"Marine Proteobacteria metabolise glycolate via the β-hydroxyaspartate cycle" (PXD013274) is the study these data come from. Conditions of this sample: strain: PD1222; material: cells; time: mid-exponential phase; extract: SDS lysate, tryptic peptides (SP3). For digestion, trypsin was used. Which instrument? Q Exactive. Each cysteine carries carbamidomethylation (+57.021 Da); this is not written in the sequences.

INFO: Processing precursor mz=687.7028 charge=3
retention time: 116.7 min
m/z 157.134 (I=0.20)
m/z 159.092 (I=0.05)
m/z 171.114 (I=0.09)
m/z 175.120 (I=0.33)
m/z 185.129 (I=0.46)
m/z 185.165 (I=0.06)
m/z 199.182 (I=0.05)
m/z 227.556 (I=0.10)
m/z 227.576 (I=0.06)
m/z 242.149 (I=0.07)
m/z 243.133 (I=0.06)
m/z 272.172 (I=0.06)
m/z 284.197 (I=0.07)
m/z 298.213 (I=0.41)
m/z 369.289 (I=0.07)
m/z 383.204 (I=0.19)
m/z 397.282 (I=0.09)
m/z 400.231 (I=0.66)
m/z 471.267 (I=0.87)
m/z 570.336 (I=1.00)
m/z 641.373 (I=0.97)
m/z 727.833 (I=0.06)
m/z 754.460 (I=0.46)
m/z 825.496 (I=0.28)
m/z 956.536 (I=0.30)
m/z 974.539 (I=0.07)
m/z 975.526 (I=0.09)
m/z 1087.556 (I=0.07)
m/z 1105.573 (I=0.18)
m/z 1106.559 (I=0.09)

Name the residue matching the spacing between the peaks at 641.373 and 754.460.
Peak-to-peak difference 113.087; matches leucine or isoleucine (L/I), residue mass 113.084.

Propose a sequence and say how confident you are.
LALVGFSQGTMMALAVAPQR (confident)

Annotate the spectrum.
y1 175.120, y3 400.231, y4 471.267, y5 570.336, y6 641.373, y7 754.460, y8 825.496, y9 956.536, b2 185.129, b3 298.213, b4 397.282, b10 974.539, b11 1105.573, y3-NH3 383.204, a2 157.134, a4 369.289, internal AV 171.114, internal AVA 242.149, internal ALV 284.197